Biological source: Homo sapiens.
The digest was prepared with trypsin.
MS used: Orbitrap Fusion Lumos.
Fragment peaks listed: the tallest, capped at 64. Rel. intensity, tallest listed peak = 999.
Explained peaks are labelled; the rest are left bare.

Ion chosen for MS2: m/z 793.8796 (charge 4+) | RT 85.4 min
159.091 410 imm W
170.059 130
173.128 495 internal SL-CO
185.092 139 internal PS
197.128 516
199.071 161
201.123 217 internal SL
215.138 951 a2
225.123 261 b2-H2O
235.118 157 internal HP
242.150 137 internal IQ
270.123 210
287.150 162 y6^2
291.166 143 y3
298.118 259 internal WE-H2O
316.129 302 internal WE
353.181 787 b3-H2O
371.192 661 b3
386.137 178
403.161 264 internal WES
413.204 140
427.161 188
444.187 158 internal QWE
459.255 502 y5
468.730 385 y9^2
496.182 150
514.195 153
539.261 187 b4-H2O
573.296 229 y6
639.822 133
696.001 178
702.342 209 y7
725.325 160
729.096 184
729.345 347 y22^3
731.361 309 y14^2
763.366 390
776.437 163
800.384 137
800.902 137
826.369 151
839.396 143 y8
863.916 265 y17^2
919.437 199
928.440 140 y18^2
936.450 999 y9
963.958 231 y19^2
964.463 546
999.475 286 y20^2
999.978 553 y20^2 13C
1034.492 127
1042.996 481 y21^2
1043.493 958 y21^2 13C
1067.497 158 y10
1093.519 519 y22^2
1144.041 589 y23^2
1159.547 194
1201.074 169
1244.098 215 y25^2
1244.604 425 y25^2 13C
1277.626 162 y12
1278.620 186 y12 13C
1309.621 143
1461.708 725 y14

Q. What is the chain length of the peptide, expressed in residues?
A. Residue count: 30.

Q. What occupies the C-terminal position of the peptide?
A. K, lysine.

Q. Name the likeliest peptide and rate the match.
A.
  EIQWESLTTSAAEGAHPSPLMPHENPASGK [99%]

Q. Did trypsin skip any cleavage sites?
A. None.

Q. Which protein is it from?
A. G-protein coupled receptor 143 (GPR143, P51810), residues 326 to 355.

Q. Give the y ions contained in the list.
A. y3, y5, y6, y7, y8, y9, y10, y12, y14, y17, y18, y19, y20, y21, y22, y23 and y25.